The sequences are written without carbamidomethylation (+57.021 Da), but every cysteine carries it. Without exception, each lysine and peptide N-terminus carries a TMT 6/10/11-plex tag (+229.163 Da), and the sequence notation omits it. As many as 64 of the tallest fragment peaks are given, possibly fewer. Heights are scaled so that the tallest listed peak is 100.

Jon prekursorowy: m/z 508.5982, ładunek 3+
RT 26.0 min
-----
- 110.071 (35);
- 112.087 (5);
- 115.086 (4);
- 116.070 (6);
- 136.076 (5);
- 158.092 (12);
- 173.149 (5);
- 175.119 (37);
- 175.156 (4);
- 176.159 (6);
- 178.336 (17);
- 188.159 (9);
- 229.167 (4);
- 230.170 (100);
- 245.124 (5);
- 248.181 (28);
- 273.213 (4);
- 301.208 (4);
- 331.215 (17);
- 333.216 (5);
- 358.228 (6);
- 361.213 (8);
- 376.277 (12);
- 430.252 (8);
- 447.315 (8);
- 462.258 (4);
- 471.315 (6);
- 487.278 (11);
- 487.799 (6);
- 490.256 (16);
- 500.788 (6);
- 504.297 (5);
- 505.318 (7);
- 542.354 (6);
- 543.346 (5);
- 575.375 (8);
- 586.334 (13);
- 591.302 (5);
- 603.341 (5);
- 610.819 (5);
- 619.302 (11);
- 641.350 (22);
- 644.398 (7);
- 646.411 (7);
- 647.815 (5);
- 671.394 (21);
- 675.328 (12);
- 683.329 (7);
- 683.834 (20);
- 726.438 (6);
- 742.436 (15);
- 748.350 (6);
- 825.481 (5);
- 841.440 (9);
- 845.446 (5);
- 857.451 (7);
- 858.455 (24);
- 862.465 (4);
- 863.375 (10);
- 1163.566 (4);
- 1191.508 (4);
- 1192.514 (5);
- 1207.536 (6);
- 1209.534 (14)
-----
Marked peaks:
m/z 175.12: y_1
m/z 331.22: y_3++
m/z 1163.57: y_7
m/z 361.21: b_1
m/z 490.26: b_2
m/z 619.30: b_3
m/z 748.35: b_4
m/z 863.38: b_5
m/z 610.82: b_6++
m/z 675.33: b_7++
m/z 158.09: y_1-NH3
m/z 644.40: y_3-NH3
m/z 333.22: a_1
m/z 462.26: a_2
m/z 591.30: a_3
m/z 112.09: immonium R-NH3
m/z 230.17: intact tag
Likeliest peptide: MEEEDKER, probability 99%
Molecular formula: C57[13C]8H108N14[15N]2O23S; Calculated mass: 1522.7703 Da; Explained intensity: 38%; Organism: Homo sapiens

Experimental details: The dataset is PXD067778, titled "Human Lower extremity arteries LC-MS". Species of origin: Homo sapiens. The study screens proteins in lower extremity arteries from patients with type 2 diabetes and from non-diabetic controls to find therapeutic targets for diabetic vascular complications. Three diabetic and three control artery samples, obtained at amputation, were labelled with a 6-plex TMT and measured together in repeated injections. Recorded for this sample: material: lower extremity artery. The proteins had been digested by trypsin. Acquisition details: instrument TripleTOF 5600, fragmentation HCD.